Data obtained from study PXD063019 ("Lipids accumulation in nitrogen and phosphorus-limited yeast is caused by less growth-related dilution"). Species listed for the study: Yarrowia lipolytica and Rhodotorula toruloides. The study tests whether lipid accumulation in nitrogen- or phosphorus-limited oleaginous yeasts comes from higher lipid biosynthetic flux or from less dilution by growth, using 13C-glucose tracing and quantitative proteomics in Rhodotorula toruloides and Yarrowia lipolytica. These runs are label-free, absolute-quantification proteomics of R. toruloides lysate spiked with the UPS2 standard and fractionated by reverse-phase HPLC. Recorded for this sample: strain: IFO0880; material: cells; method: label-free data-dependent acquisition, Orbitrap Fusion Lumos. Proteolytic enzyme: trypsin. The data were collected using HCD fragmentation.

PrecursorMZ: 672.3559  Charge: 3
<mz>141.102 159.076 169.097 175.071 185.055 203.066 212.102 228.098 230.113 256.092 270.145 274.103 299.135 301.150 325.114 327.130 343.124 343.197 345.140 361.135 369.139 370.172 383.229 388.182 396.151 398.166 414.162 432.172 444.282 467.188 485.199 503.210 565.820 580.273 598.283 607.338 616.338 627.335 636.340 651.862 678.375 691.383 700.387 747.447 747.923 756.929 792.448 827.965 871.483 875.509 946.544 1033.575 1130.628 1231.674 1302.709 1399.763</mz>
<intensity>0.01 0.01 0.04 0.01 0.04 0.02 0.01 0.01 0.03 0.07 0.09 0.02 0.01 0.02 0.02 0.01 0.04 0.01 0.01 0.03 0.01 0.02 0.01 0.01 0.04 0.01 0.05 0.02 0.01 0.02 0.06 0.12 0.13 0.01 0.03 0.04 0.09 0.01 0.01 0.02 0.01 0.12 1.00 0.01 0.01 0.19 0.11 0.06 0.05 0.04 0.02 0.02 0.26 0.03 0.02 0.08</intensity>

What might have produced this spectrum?
DSASAAIPATPSAGAFRPVTK
ID confidence: 99%
Competing matches: none close

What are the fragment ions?
141.102 (internal-PA-CO), 159.076 (internal-SA), 169.097 (internal-PA), 175.071 (a2), 185.055 (b2-H2O), 203.066 (b2), 212.102 (internal-ASA-H2O), 230.113 (internal-ASA), 256.092 (b3-H2O), 270.145 (internal-PAT), 274.103 (b3), 301.150 (internal-ASAA), 343.124 (b4-H2O), 343.197 (internal-SAAI), 361.135 (b4), 383.229 (internal-IPAT), 414.162 (b5-H2O), 432.172 (b5), 444.282 (y4), 485.199 (b6-H2O), 503.210 (b6), 565.820 (y11++), 598.283 (b7-H2O), 607.338 (y12-H2O++), 616.338 (y12++), 651.862 (y13++), 691.383 (y14-H2O++), 700.387 (y14++), 747.447 (y6), 747.923 (y15-H2O++), 756.929 (y15++), 792.448 (y16++), 827.965 (y17++), 871.483 (y18++), 875.509 (y8), 946.544 (y9), 1033.575 (y10), 1130.628 (y11), 1231.674 (y12), 1302.709 (y13), 1399.763 (y14)